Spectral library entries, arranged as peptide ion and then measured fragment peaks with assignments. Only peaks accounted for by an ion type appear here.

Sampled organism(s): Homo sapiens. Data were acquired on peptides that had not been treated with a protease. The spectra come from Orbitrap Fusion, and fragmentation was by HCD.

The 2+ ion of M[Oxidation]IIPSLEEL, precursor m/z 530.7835
> 84.045	35 = immonium E-H2O
> 86.097	100 = immonium L/I
> 102.056	59 = immonium E
> 132.103	66 = y1
> 157.098	4 = int(PS-CO)
> 167.083	7 = int(PS-H2O)
> 173.130	12 = int(SL-CO)
> 185.094	8 = int(PS)
> 197.130	24 = b2-CH4SO
> 201.125	7 = int(SL)
> 233.134	32 = a2
> 241.084	11 = int(EE-H2O)
> 243.136	64 = y2-H2O
> 259.095	14 = int(EE)
> 261.129	32 = b2
> 261.147	22 = y2
> 280.169	10 = int(IPS-H2O)
> 298.179	7 = int(IPS)
> 310.216	14 = b3-CH4SO
> 346.220	8 = a3
> 372.181	9 = y3-H2O
> 374.215	84 = b3
> 390.192	5 = y3
> 427.224	25 = int(PSLE)
> 521.785	7 = precursor-H2O²⁺
> 540.293	6 = b5-H2O
> 556.267	14 = int(PSLEE)
> 558.302	16 = b5
> 653.376	12 = b6-H2O
> 669.353	4 = y6-H2O
> 671.387	23 = b6
> 687.360	26 = y6
> 800.431	64 = b7
> 911.467	5 = b8-H2O
> 929.475	63 = b8
Match probability: 0.99

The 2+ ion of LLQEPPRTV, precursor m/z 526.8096
> 84.044	12 = immonium E-H2O
> 86.096	52 = immonium L/I
> 101.071	18 = immonium Q
> 199.181	25 = a2
> 219.134	3 = y2
> 227.176	13 = b2
> 230.114	5 = int(QE-CO)
> 240.098	4 = int(QE-H2O)
> 242.150	6 = int(LQ)
> 258.109	9 = int(QE)
> 285.174	11 = y5²⁺
> 351.214	3 = int(PPR)
> 355.235	11 = b3
> 358.208	2 = y3-NH3
> 371.193	2 = int(LQE)
> 375.235	5 = y3
> 404.720	17 = y7-H2O²⁺
> 413.725	23 = y7²⁺
> 455.262	3 = y4-NH3
> 456.281	1 = a4
> 470.271	8 = y8²⁺
> 472.288	12 = y4
> 484.277	14 = b4
> 517.800	3 = precursor-H2O²⁺
> 518.293	3 = precursor-NH3²⁺
> 551.332	3 = y5-H2O
> 552.316	7 = y5-NH3
> 569.342	100 = y5
> 680.373	4 = y6-H2O
> 698.384	29 = y6
> 808.431	3 = y7-H2O
> 809.417	9 = y7-NH3
> 826.443	35 = y7
> 939.525	3 = y8
Match probability: 0.99

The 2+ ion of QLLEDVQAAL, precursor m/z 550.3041
> 84.045	24 = immonium E-H2O
> 86.097	100 = immonium L/I
> 101.072	17 = a1
> 102.056	6 = immonium E
> 132.103	44 = y1
> 203.141	21 = y2
> 214.157	8 = a2
> 242.152	6 = b2
> 274.179	5 = y3
> 338.212	5 = b3-NH3
> 358.165	6 = int(LED)
> 581.300	13 = b5-H2O
> 599.310	16 = b5
> 698.381	15 = b6
> 808.428	7 = b7-H2O
> 826.439	17 = b7
> 880.453	8 = b8-NH3
> 897.477	25 = b8
> 968.514	12 = b9
Match probability: 0.99

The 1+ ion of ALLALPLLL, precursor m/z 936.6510
> 157.133	32 = a2
> 185.128	26 = b2
> 298.212	44 = b3
> 324.228	45 = int(LPL)
> 369.249	48 = b4
> 455.322	67 = y4
> 579.382	34 = b6
> 805.553	100 = b8
Match probability: 0.98